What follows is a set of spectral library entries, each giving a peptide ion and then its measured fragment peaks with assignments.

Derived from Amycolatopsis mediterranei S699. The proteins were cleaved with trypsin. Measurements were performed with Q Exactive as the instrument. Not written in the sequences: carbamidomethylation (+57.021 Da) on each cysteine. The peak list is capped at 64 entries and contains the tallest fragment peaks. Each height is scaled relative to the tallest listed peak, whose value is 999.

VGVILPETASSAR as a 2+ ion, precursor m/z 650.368
110.072 15
143.118 17
157.097 25 b2
175.119 23 y1
178.053 492
180.048 14
185.164 22 internal-VI-CO
199.181 16 internal-IL-CO
200.139 16
210.025 77
211.144 58 internal-LP
213.159 24 internal-VI
227.100 14
227.175 20 internal-IL
256.165 248 b3
270.181 132 internal-GVI
324.228 64 internal-ILP
341.253 139 a4
355.268 18
369.250 150 b4
383.265 98 internal-GVIL
409.705 105 y8^2
410.201 19
437.316 20
454.338 57 a5
466.247 16 y9^2
472.249 19
482.332 15 b5
592.303 58 y6
721.344 14 y7
800.383 19 y8-H2O
813.372 17
814.378 20
818.399 999 y8
819.243 18
931.481 244 y9
1044.575 87 y10
1045.560 48
Estimated confidence: 0.99

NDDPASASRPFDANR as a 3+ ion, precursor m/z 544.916
129.101 24
131.118 64
136.074 19
141.102 47 internal-PA-CO
143.118 46
158.091 18 y1-NH3
167.043 21
169.097 42 internal-PA
171.112 21
175.119 110 y1
178.051 28
184.072 56
185.056 55
201.121 18
202.082 82 a2
212.065 22 b2-H2O
213.050 97 b2-NH3
214.154 21
225.123 33
230.077 216 b2
241.044 26
242.150 84
256.126 18
286.066 41
310.066 35
311.049 44
328.078 49 b3-NH3
345.104 78 b3
360.198 216 y3
371.238 73
430.218 70 y12^3
465.721 27
479.741 42
480.237 34
481.744 48 y8^2
483.238 23
489.240 60
495.242 46
498.247 23
504.244 30
517.261 78 y9^2
560.778 192 y10^2
570.299 25 internal-PASASR
591.326 70
596.295 207 y11^2
635.825 40
636.311 64 y12-NH3^2
644.822 999 y12^2
693.830 21 y13-NH3^2
702.336 152 y13^2
719.365 126
720.353 31
750.837 19 y14-H2O^2
759.375 18
759.846 52 y14^2
764.839 136
848.424 243
918.437 20
929.446 99
945.444 18 y8-NH3
959.451 39
1044.470 21
1103.516 32 y10-NH3
1114.526 21
Estimated confidence: 0.99

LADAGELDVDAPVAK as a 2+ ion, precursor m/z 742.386
129.102 398 y1-H2O
141.102 145
157.133 429 a2
178.052 241
185.129 469 b2
187.071 208 internal-AD
187.144 118
197.128 163 internal-PV
210.024 225
210.191 135
215.137 149
218.149 440 y2
258.107 119 internal-ADA
259.615 112
300.153 930 b3
343.195 142 a4
350.216 139
371.191 183 b4
373.137 169
414.271 999 y4
485.306 520 y5
526.265 421
600.328 538 y6
699.396 192 y7
814.431 773 y8
815.421 143
867.430 136
927.507 854 y9
1051.510 581
1056.548 226 y10
1113.590 688 y11
1114.574 135
1184.596 376 y12
1299.630 205 y13
Estimated confidence: 0.99